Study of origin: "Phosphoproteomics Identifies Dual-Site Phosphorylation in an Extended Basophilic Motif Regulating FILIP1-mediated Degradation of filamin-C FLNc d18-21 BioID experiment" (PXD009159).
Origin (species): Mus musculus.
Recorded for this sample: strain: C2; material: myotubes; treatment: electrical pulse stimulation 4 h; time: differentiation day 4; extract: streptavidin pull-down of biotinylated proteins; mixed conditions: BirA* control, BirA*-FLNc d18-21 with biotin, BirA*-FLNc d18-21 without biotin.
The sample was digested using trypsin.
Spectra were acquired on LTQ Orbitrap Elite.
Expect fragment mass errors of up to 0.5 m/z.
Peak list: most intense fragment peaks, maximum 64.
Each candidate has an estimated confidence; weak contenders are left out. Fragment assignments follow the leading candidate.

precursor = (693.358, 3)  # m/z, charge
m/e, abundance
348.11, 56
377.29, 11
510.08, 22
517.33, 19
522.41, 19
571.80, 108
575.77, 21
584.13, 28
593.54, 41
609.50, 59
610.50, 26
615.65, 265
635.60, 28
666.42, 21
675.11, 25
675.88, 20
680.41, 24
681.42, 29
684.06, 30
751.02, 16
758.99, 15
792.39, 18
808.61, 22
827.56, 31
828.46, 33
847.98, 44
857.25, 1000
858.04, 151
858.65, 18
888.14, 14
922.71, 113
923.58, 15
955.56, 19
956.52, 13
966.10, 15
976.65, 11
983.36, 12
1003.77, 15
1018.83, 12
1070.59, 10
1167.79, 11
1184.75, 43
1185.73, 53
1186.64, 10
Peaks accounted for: 510.08 is y9(2+); 808.61 is y15(2+); 571.80 is y16(3+) +P; 922.71 is y17(2+) +M; 615.65 is y17(3+); 847.98 is y16-H2O(2+); 857.25 is y16(2+) or b16(2+)
Likeliest peptide: FSMPGFK[Label:13C(6)15N(2)]AEGPEVDVNLPK[Label:13C(6)15N(2)]
Confidence in the match: 90%
Chemical formula: C82[13C]12H144N18[15N]4O28S
Theoretical neutral mass: 2077.0525 Da
Intensity explained: 61%
Bond coverage: 4 of 18
Protein: AHNAK nucleoprotein (Ahnak, E9Q616)
Organism: Mus musculus
Order not shown by the fragments: F1-S2, G5-G10, P11-K19